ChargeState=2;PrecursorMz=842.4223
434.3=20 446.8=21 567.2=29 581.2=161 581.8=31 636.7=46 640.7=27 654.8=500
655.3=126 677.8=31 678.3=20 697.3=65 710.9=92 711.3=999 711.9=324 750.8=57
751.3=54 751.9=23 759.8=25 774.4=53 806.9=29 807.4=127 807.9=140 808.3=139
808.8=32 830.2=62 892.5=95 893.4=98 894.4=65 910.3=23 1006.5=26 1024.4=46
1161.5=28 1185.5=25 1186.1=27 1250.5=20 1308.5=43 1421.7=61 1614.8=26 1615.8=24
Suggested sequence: (tmtpro)-EPQDSYHFLPF (99%)
Precursor error: +2.1 ppm; Matched intensity: 55%; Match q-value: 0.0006; Source protein: Clusterin (CLU, A0A5F7ZJ02); Residues: 239-249; Residues the ladder does not order: P2-D4, S5-Y6, P10-F11
Interpreted peaks: 910.3 y7+, 1250.5 y10+, 434.3 b1+, 774.4 b4+, 1024.4 b6+, 1161.5 b7+, 581.2 b7++, 1308.5 b8+, 654.8 b8++, 1421.7 b9+, 711.3 b9++, 892.5 y7-H2O+, 446.8 y7-H2O++, 1006.5 b6-H2O+

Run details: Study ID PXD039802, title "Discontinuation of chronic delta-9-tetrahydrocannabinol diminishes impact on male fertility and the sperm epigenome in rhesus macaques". Species: Macaca mulatta. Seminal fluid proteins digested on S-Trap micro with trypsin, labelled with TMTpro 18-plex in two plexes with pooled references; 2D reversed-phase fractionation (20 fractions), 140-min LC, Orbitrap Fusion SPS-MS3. Protein digestion was performed with trypsin. Measurements were performed with Orbitrap Fusion as the instrument. Fragment tolerance: 0.5 m/z.